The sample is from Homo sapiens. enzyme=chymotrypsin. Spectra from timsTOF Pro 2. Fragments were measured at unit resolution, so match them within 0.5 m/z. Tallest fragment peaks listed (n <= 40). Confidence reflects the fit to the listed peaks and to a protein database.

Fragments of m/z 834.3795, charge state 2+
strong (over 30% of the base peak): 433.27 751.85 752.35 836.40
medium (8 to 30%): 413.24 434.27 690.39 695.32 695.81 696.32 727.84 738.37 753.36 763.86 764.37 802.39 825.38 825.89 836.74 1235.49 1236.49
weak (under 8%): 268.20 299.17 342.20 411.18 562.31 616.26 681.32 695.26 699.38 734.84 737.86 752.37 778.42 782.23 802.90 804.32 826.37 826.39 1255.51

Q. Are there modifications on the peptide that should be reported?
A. Modified: yes (oxidation on M7).

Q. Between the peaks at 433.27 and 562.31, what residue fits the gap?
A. A gap of 129.04 fits glutamate (E), residue mass 129.04.

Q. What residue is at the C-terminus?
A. Phenylalanine, F.

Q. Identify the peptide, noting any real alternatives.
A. AAAQADM[Oxidation]ESSKEPGLF, probability 99%

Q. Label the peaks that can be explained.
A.
- 433.27: y4
- 562.31: y5
- 690.39: y6
- 1255.51: y11
- 727.84: y13²⁺
- 342.20: b4
- 413.24: b5
- 804.32: b8
- 1235.49: b12
- 695.32: b14²⁺
- 751.85: b15²⁺
- 825.38: prec-H2O²⁺
- 434.27: y4 13C
- 1236.49: b12 13C

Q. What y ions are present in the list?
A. y4, y5, y6, y11 and y13.